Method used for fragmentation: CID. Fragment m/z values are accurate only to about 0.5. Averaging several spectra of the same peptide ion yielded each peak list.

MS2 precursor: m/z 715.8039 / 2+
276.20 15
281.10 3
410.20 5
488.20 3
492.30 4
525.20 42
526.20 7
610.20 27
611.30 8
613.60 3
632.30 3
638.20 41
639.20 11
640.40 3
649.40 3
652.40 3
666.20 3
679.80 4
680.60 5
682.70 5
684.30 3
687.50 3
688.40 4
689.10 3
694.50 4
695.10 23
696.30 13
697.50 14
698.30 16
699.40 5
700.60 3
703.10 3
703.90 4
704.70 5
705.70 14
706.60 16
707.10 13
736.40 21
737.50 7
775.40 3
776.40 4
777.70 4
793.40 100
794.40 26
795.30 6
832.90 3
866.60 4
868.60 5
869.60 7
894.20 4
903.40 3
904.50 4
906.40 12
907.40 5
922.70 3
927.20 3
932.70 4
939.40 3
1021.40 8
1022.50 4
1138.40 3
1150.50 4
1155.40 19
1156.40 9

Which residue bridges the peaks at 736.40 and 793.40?
The residue matching the gap of 57.00 is glycine (G), residue mass 57.02.

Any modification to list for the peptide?
Yes, it has cyclised carbamidomethylation on C1.

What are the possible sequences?
C[Pyro-carbamidomethyl]HEDIGPFTDTR
Conf.: almost certain, 99%
Alternatives: n/a

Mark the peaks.
276.20 -> y2+ | 492.30 -> y4+ | 736.40 -> y6+ | 793.40 -> y7+ | 906.40 -> y8+ | 1021.40 -> y9+ | 1150.50 -> y10+ | 281.10 -> b2+ | 410.20 -> b3+ | 525.20 -> b4+ | 638.20 -> b5+ | 695.10 -> b6+ | 939.40 -> b8+ | 1155.40 -> b10+ | 775.40 -> y7-H2O+ | 776.40 -> y7-NH3+ | 610.20 -> a5+ | 706.60 -> prec-H2O++ | 526.20 -> b4+ iso1 | 737.50 -> y6+ iso1 | 794.40 -> y7+ iso1 | 907.40 -> y8+ iso1 | 1156.40 -> b10+ iso1

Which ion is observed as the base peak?
Ion: y7+. m/z: 793.40. Corresponds to the last 7 residues (GPFTDTR), charge 1+.

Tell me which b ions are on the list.
b2, b3, b4, b5, b6, b8 and b10.

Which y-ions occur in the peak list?
y2, y4, y6, y7, y8, y9 and y10.

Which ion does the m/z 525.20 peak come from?
m/z 525.20 = b4+; the first 4 residues (CHED), charge 1+.